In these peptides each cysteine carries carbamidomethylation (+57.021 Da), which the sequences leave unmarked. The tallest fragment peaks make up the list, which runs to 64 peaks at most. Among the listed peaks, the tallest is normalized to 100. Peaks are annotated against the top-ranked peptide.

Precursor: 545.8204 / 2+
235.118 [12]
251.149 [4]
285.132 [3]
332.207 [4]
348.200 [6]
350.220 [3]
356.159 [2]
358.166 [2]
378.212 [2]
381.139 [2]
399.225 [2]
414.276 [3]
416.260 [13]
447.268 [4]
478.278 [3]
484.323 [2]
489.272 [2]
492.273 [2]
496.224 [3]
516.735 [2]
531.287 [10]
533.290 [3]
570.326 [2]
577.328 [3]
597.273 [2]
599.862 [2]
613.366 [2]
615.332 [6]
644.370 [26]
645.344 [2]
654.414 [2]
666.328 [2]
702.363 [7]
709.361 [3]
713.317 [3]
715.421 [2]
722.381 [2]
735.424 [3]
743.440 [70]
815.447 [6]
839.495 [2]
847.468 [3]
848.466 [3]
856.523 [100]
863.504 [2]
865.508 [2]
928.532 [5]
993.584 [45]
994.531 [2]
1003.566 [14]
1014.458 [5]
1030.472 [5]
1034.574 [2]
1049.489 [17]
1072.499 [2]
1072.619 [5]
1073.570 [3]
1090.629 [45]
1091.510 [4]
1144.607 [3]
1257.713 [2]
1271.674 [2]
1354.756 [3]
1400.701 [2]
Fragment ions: 416.260 = y3, 531.287 = y4, 644.370 = y5, 743.440 = y6, 856.523 = y7, 993.584 = y8, 235.118 = b2, 348.200 = b3, 447.268 = b4, 839.495 = y7-NH3, 1090.629 = parent, 251.149 = internal HL, 350.220 = internal HLV
First choice: PHLVLDQLR
Assignment confidence: near certain, 99%
Calculated mass: 1089.6295 Da; Intensity explained: 66%; Bond coverage: 6 of 8; Neutral mass: 1089.626 Da; Peptide ends: one end was not made by the enzyme; Residues whose order the peaks leave open: Q7-R9

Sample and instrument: Sample from Mus musculus. Conditions of this sample: treatment: proximity-dependent biotinylation of Lima1 interactors; extract: anti-biotin antibody enrichment of biotinylated peptides. Protease: trypsin. MS/MS acquired on timsTOF Pro. Processing: isotope clusters collapsed and converted to charge 1; other peaks left as measured.